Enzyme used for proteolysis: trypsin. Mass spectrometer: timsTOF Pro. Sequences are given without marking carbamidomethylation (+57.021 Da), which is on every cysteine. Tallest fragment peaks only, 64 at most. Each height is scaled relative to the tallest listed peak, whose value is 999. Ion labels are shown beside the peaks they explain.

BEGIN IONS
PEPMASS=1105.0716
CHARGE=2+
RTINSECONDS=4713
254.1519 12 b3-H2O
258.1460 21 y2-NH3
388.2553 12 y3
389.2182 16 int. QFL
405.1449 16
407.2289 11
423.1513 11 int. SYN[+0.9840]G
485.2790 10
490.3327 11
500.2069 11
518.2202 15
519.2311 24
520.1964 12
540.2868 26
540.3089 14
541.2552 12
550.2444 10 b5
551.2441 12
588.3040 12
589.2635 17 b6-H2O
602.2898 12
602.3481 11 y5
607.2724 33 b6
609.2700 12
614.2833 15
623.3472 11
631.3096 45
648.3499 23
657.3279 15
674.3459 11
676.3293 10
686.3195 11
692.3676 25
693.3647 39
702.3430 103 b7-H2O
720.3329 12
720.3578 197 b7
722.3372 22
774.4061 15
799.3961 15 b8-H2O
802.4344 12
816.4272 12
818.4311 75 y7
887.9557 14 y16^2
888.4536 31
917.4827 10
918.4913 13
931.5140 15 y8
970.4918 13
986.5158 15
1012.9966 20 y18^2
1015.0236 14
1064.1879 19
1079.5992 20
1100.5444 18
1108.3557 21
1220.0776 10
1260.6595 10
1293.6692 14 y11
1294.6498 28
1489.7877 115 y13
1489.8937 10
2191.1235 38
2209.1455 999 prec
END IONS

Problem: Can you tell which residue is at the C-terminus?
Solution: Lysine [K].

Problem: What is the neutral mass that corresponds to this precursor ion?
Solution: 2208.129 Da; that is (m/z − 1.00728) times 2.

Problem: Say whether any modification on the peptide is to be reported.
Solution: Yes, modified as follows: deamidation on N5.

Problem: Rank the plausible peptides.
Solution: LASYN[+0.9840]GIPVSQFLSEDVLQK
Assignment confidence: 98%

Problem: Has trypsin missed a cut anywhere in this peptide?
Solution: None.